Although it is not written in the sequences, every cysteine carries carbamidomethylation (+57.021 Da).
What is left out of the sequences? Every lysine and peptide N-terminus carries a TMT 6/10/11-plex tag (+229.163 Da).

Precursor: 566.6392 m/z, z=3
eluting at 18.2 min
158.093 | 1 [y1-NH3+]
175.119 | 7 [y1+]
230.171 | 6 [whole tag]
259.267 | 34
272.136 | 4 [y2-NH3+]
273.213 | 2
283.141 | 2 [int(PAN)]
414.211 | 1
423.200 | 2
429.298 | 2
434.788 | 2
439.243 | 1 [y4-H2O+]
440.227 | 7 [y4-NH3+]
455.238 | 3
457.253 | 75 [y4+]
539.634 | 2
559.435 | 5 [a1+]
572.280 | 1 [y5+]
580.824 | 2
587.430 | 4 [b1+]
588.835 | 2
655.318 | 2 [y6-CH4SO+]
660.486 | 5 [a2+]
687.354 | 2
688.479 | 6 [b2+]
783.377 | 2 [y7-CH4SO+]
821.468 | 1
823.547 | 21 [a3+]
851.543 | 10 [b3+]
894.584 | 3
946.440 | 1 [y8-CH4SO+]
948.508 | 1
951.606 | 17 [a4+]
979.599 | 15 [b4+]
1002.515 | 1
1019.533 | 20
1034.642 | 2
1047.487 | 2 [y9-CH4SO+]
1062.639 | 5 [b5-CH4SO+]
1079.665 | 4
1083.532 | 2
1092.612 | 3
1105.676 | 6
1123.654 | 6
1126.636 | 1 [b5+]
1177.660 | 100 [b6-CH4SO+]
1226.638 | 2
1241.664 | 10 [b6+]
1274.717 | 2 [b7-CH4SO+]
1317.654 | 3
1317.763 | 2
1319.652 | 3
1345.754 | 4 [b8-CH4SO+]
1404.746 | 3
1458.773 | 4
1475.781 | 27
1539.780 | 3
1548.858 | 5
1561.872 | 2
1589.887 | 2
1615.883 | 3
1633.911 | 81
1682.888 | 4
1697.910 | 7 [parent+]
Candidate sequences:
  KTYQM[Oxidation]DPANR, 0.99
Calculated mass: 1696.8972 Da
Precursor mass error: -0.9 ppm
Source protein: Delta-aminolevulinic acid dehydratase (hemB, P30950)
Protein positions: 218-227
Order not fixed by the main ion series: P7-N9

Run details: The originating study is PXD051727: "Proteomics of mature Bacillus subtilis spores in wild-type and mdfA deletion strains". The biological material was derived from Bacillus subtilis PY79. Conditions of this sample: strain: PY79; material: mature spores; extract: high pH reversed-phase peptide fraction; fraction: 4. For digestion, trypsin was used. The experiment used Orbitrap Fusion as its mass spectrometer.